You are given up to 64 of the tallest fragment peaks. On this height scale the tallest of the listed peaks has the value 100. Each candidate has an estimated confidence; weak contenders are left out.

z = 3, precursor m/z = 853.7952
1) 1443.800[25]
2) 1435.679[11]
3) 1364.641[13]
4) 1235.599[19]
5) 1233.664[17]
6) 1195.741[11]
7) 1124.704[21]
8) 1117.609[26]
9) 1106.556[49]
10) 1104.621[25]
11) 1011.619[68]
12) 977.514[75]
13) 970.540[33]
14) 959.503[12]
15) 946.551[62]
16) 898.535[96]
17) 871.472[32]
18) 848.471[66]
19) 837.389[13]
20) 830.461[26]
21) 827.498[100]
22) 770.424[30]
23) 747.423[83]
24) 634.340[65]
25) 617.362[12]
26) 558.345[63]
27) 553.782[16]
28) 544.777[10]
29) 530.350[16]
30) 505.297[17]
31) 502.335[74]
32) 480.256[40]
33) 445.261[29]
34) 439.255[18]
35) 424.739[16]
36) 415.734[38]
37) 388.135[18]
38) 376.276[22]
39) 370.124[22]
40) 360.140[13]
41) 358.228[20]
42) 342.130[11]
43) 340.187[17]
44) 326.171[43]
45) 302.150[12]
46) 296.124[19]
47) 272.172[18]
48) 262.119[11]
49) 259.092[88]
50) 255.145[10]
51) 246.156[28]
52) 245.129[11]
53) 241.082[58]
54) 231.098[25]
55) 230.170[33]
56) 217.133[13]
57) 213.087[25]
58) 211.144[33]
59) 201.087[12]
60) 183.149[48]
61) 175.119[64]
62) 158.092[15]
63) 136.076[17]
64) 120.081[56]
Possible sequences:
- [TMT6plex]-QFELTEEEEALIAPLDLLTR: confident, 99%
Mods: a TMT 6/10/11-plex tag on the N-terminus | Calculated monoisotopic mass: 2558.3682 Da | Mass error: -1.7 ppm | Bonds covered: 16 of 19 | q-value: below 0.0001 | Protein match: Ribosome-binding ATPase YchF (ychF, Q31QT3) | Location: 179-198 | Taxon: Synechococcus elongatus | Observed mass: 2558.364 Da
Peak identities:
1) 1443.800[25] [n/a]
2) 1435.679[11] [b10]
3) 1364.641[13] [b9]
4) 1235.599[19] [b8]
5) 1233.664[17] [n/a]
6) 1195.741[11] [y11]
7) 1124.704[21] [y10]
8) 1117.609[26] [n/a]
9) 1106.556[49] [b7]
10) 1104.621[25] [n/a]
11) 1011.619[68] [y9]
12) 977.514[75] [b6]
13) 970.540[33] [n/a]
14) 959.503[12] [b6-H2O]
15) 946.551[62] [n/a]
16) 898.535[96] [y8]
17) 871.472[32] [n/a]
18) 848.471[66] [b5]
19) 837.389[13] [n/a]
20) 830.461[26] [b5-H2O]
21) 827.498[100] [y7]
22) 770.424[30] [n/a]
23) 747.423[83] [b4]
24) 634.340[65] [b3]
25) 617.362[12] [y5]
26) 558.345[63] [n/a]
27) 553.782[16] [n/a]
28) 544.777[10] [n/a]
29) 530.350[16] [n/a]
30) 505.297[17] [b2]
31) 502.335[74] [y4]
32) 480.256[40] [n/a]
33) 445.261[29] [n/a]
34) 439.255[18] [internal PLDL]
35) 424.739[16] [n/a]
36) 415.734[38] [n/a]
37) 388.135[18] [internal EEE]
38) 376.276[22] [n/a]
39) 370.124[22] [internal EEE-H2O]
40) 360.140[13] [internal TEE]
41) 358.228[20] [b1]
42) 342.130[11] [internal TEE-H2O]
43) 340.187[17] [n/a]
44) 326.171[43] [internal PLD]
45) 302.150[12] [n/a]
46) 296.124[19] [n/a]
47) 272.172[18] [n/a]
48) 262.119[11] [n/a]
49) 259.092[88] [internal EE]
50) 255.145[10] [n/a]
51) 246.156[28] [n/a]
52) 245.129[11] [n/a]
53) 241.082[58] [internal EE-H2O]
54) 231.098[25] [internal TE]
55) 230.170[33] [whole tag]
56) 217.133[13] [n/a]
57) 213.087[25] [internal TE-H2O]
58) 211.144[33] [internal PL]
59) 201.087[12] [internal EA]
60) 183.149[48] [internal PL-CO]
61) 175.119[64] [y1]
62) 158.092[15] [y1-NH3]
63) 136.076[17] [n/a]
64) 120.081[56] [immonium F]

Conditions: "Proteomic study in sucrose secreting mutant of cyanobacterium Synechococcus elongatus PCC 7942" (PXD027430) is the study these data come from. The sample originates from Synechococcus elongatus PCC 7942 = FACHB-805. Sample conditions: strain: PCC 7942. Protein digestion was performed with trypsin. Note that the instrument was Q Exactive HF.